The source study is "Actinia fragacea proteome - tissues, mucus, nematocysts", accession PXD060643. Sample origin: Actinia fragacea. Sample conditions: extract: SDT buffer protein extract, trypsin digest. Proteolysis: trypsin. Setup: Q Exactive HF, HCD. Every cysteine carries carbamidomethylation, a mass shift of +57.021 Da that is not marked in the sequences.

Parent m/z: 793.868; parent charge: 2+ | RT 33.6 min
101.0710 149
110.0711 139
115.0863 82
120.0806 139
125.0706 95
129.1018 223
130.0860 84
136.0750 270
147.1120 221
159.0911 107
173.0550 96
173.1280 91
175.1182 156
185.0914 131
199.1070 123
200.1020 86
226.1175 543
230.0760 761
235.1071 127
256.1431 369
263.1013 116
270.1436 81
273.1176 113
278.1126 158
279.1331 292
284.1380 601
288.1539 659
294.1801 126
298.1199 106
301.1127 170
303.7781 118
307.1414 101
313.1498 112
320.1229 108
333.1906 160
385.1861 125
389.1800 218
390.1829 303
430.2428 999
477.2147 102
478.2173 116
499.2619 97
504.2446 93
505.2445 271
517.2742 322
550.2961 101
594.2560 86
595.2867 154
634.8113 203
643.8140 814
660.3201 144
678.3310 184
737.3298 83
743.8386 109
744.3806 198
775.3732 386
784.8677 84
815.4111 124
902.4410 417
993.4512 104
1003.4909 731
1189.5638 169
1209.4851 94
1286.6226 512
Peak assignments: {"imm H": 110.0711, "imm F": 120.0806, "y1-18": 129.1018, "y1-17": 130.0860, "y1": 147.1120, "imm W": 159.0911, "b2": 173.0550, "internal GAP": 226.1175, "b3": 230.0760, "a4": 273.1176, "y2": 294.1801, "b4": 301.1127, "internal PWT": 385.1861, "y5": 550.2961, "y11^2": 595.2867, "y12-18^2": 634.8113, "y12^2": 643.8140, "y7": 744.3806, "precursor-18^2": 784.8677, "y8": 815.4111, "y9": 902.4410, "y10": 1003.4909, "y11": 1189.5638, "y12": 1286.6226}
Top hit: DGGAPWTSAGHANAFK
Probability: 99%
Modifications: none | Elemental formula: C70H99N21O22 | Monoisotopic mass: 1585.7274 Da | Share of listed intensity explained: 44% | Cleavage: one end was not made by the enzyme